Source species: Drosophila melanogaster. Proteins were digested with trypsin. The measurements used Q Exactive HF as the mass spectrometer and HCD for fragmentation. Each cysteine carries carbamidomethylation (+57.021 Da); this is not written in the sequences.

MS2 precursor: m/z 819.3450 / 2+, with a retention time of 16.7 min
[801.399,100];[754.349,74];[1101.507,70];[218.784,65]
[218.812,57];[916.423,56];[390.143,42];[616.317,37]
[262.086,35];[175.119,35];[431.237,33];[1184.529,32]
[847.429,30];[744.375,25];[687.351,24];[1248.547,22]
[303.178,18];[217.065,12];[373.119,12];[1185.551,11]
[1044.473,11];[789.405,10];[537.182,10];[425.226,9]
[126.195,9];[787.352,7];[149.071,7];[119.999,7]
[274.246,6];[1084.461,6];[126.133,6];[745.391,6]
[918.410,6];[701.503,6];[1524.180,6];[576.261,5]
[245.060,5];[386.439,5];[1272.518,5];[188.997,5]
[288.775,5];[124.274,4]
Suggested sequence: M[+15.9949]NQM[+15.9949]GQDGGAGQQQR
Assignment confidence: high, 99%
Modifications: oxidation on M1 and oxidation on M4 | Chemical formula: C60H100N24O26S2 | Monoisotopic mass: 1636.6682 Da | Precursor error: +4.4 ppm | Cleavages seen: 12 of 14 | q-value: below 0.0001 | Protein match: RNA helicase (mahe, Q9W3M7) | Residues: 710-724 | Stretches of unproven order: M1-N2, G11-Q12
Fragment ions: 175.119: y1, 303.178: y2, 431.237: y3, 616.317: y5, 687.351: y6, 744.375: y7, 801.399: y8, 916.423: y9, 1044.473: y10, 1101.507: y11, 1248.547: y12, 262.086: b2, 390.143: b3, 537.182: b4, 245.060: b2-NH3, 373.119: b3-NH3